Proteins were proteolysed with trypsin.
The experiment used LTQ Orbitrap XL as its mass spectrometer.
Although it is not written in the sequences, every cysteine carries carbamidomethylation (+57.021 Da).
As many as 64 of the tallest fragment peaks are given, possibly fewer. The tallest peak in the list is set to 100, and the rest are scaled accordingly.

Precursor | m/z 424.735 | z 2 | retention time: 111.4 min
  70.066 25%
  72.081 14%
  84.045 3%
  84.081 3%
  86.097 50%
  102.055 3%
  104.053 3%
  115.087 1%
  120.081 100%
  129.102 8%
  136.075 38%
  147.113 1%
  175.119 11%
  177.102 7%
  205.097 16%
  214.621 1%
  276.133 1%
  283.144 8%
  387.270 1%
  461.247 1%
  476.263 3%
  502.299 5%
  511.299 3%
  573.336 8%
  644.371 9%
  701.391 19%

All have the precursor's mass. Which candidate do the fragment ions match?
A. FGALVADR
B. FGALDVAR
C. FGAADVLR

(C)

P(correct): 0.99
Ions assigned:
* 120.081 = Imm-F
* 86.097 = Imm-L/I
* 701.391 = y7
* 205.097 = b2
* 72.081 = Imm-V
* 175.119 = y1
* 644.371 = y6
* 573.336 = y5
* 177.102 = a2
* 502.299 = y4
* 387.270 = y3
* 276.133 = b3